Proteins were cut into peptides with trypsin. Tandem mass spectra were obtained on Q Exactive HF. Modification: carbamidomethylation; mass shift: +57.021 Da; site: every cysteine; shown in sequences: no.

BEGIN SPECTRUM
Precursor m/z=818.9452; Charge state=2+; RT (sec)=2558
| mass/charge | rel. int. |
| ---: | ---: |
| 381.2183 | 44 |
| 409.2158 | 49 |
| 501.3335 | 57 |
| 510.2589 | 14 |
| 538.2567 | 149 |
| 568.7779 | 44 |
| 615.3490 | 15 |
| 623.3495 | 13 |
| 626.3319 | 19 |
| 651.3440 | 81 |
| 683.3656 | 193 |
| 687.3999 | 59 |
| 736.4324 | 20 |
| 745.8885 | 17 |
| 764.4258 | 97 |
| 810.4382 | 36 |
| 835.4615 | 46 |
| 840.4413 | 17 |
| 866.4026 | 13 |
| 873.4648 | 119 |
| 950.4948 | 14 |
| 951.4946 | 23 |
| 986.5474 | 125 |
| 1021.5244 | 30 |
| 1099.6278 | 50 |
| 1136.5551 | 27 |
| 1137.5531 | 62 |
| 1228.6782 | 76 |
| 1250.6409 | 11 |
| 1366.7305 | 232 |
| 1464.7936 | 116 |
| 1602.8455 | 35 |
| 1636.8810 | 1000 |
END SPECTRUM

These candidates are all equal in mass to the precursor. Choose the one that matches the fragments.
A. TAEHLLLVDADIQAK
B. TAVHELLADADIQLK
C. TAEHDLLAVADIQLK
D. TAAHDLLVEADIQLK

Choice B (TAVHELLADADIQLK).

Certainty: 99%
Identified fragments: 409.2158 [b4]; 501.3335 [y4]; 538.2567 [b5]; 568.7779 [b11++]; 623.3495 [a6]; 651.3440 [b6]; 683.3656 [y12++]; 687.3999 [y6]; 736.4324 [a7]; 745.8885 [b14++]; 764.4258 [b7]; 810.4382 [p-NH3++]; 835.4615 [b8]; 873.4648 [y8]; 950.4948 [b9]; 986.5474 [y9]; 1021.5244 [b10]; 1099.6278 [y10]; 1136.5551 [b11]; 1228.6782 [y11]; 1464.7936 [y13]; 1636.8810 [p]